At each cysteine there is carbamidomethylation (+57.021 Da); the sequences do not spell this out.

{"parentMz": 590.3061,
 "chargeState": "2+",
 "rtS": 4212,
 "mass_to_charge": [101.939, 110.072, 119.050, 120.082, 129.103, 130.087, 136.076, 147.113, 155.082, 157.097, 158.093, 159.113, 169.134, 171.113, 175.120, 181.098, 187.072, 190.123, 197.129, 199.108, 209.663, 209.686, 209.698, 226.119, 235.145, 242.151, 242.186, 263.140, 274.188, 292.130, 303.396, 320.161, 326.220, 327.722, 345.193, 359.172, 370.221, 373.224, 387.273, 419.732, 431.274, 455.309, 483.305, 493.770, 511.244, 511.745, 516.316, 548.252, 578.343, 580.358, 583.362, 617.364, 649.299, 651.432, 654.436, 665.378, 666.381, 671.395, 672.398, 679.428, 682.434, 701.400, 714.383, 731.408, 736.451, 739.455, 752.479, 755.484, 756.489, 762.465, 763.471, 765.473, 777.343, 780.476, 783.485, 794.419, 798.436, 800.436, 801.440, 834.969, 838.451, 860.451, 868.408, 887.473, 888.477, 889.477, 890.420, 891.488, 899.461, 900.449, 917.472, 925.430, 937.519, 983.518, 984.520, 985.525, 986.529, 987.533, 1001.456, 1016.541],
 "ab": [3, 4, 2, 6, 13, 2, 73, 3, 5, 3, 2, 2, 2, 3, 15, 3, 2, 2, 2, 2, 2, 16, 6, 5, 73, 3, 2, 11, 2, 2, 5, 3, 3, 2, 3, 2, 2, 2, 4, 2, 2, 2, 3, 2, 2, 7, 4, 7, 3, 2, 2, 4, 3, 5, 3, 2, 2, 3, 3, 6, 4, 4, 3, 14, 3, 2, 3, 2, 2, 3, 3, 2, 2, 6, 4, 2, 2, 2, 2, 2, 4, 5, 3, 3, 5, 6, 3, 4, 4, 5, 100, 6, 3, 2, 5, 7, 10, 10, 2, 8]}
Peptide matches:
1) YVGENTELVR (prob. 0.99)
PTMs: none | Chemical formula: C51H82N14O18 | Precursor error: +3.8 ppm | Intensity explained: 56% | Measured neutral mass: 1178.598 Da | Specificity: one end was not made by the enzyme
Explained peaks: 129.103 is int. VG-CO, 136.076 is imm. Y, 157.097 is int. VG, 158.093 is y1-NH3, 175.120 is y1, 187.072 is int. GE, 235.145 is a2, 263.140 is b2, 274.188 is y2, 320.161 is b3, 387.273 is y3, 516.316 is y4, 617.364 is y5, 714.383 is y6-NH3, 731.408 is y6, 860.451 is y7, 899.461 is y8-H2O, 900.449 is y8-NH3, 917.472 is y8, 1016.541 is y9

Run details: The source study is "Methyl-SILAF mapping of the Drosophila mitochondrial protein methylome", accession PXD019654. Organism(s): Drosophila melanogaster. Proteolytic enzyme: trypsin. Ions fragmented via HCD.